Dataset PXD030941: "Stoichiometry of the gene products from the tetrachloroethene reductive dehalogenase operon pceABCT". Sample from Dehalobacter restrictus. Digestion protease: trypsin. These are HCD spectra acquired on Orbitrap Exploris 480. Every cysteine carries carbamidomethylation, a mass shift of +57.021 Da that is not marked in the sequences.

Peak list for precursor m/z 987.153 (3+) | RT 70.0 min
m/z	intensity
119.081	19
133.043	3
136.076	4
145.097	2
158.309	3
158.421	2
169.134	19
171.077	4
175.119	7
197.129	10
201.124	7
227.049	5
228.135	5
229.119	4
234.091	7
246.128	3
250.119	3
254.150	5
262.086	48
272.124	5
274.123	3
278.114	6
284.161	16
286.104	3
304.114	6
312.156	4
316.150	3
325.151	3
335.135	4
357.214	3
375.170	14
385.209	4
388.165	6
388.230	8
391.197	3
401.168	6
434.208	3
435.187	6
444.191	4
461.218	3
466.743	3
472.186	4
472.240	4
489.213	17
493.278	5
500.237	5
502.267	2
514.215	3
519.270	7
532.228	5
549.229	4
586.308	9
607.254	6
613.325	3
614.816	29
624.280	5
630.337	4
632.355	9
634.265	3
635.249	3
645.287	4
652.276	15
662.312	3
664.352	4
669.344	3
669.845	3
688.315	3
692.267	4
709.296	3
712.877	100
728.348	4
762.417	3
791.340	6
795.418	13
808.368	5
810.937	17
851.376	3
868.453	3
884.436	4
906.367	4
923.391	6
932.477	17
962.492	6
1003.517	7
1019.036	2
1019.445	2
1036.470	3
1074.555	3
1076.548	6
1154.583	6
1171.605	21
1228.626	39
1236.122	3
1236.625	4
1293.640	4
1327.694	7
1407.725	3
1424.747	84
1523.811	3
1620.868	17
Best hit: TCLNYGVDISTDPVPVGPAAHYLMGGVR (99%)
Modified residues: only the fixed ones
Elemental formula: C130H203N35O40S2
Calculated monoisotopic mass: 2958.4368 Da
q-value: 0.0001
Order not fixed by the main ion series: T1-C2, S10-T11, G25-V27
Identified fragments:
y1 175.119
y4 388.230
y5 519.270
y6 632.355
y7 795.418
y8 932.477
y8^2 466.743
y9 1003.517
y10 1074.555
y11 1171.605
y11^2 586.308
y12 1228.626
y12^2 614.816
y13 1327.694
y13^2 664.352
y14 1424.747
y14^2 712.877
y15 1523.811
y15^2 762.417
y16 1620.868
y16^2 810.937
y17^2 868.453
y19^2 962.492
y20^2 1019.036
y21^2 1076.548
y23^2 1154.583
y24^2 1236.122
b2 262.086
b3 375.170
b4 489.213
b5 652.276
b6 709.296
b7 808.368
b8 923.391
b9 1036.470
y14-17 1407.725
b4-17 472.186
b5-18 634.265
b5-17 635.249
b6-17 692.267
b7-17 791.340
b8-17 906.367
b9-17 1019.445
a2 234.091
a4 461.218
a5 624.280
int. PV-28 169.134
int. PV 197.129
int. IS 201.124
int. LN 228.135
int. DI 229.119
int. CL-28 246.128
int. NY-28 250.119
int. PVG 254.150
int. GVD 272.124
int. CL 274.123
int. NY 278.114
int. STD-18 286.104
int. STD 304.114
int. DPV 312.156
int. DIS 316.150
int. NYG 335.135
int. GVDI 385.209
int. CLN 388.165
int. LNY 391.197
int. STDP 401.168
int. YGVD 435.187
int. PVGPAA 493.278
imm. C(cam) 133.043
imm. Y 136.076
y24^2+i 1236.625